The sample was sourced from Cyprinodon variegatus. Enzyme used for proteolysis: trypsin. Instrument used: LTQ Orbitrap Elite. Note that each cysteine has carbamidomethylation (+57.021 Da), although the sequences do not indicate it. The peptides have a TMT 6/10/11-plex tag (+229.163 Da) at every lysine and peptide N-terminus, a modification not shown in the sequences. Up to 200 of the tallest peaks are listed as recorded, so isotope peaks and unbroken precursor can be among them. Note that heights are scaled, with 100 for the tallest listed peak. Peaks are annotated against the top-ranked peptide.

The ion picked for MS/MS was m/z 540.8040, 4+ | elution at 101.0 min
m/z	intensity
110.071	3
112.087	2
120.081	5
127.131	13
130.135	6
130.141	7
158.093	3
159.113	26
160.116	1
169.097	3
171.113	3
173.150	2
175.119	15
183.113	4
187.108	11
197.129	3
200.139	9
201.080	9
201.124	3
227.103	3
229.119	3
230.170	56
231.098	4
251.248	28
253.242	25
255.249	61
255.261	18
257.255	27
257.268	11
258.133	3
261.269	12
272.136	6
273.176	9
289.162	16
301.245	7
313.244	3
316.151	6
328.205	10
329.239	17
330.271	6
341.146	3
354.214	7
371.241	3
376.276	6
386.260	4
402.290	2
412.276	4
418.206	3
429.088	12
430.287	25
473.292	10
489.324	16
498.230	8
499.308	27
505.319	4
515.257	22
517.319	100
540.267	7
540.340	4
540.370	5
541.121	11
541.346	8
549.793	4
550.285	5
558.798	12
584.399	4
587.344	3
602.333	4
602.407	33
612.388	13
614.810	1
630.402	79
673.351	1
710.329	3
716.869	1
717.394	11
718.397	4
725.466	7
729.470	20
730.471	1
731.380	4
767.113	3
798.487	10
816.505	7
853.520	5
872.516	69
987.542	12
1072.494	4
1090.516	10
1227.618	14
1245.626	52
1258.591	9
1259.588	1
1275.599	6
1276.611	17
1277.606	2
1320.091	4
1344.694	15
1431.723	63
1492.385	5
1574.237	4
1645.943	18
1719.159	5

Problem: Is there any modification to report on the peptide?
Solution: No modification to report.

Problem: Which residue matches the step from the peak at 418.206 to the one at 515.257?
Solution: Measured gap 97.051 versus residue mass 97.053: a match to proline (P).

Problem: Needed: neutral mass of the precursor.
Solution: 2159.187 Da, obtained as 4 × (m/z − 1.00728).

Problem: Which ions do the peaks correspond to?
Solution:
175.119	y1
289.162	y2
418.206	y3
515.257	y4
258.133	y4²⁺
872.516	y5
987.542	y6
558.798	y7²⁺
1245.626	y8
1344.694	y9
1431.723	y10
329.239	b1
430.287	b2
517.319	b3
630.402	b4
729.470	b5
816.505	b6
1645.943	b11
158.093	y1-NH3
272.136	y2-NH3
498.230	y4-NH3
549.793	y7-H2O²⁺
550.285	y7-NH3²⁺
1227.618	y8-H2O
614.810	y8-NH3²⁺
412.276	b2-H2O
499.308	b3-H2O
612.388	b4-H2O
798.487	b6-H2O
301.245	a1
402.290	a2
489.324	a3
602.407	a4
159.113	int(VS-CO)
169.097	int(VS-H2O)
183.113	int(SL-H2O)
187.108	int(VS)
201.124	int(SL)
227.103	int(PE)
229.119	int(VE)
316.151	int(SVE)
341.146	int(PEN)
473.292	int(DK)
602.333	int(EDK)
731.380	int(EEDK)
112.087	immonium R-NH3
230.170	intact tag
127.131	reporter ion
130.135	reporter ion
130.141	reporter ion
160.116	int(VS-CO) isotope
730.471	b5 isotope

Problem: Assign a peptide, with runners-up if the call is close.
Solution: VTSLVSVEEDKPENR - firm, 99%

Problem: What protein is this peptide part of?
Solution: Regucalcin (A0A3Q2DBZ5), residues 88 to 102 (shared; other genes: 1).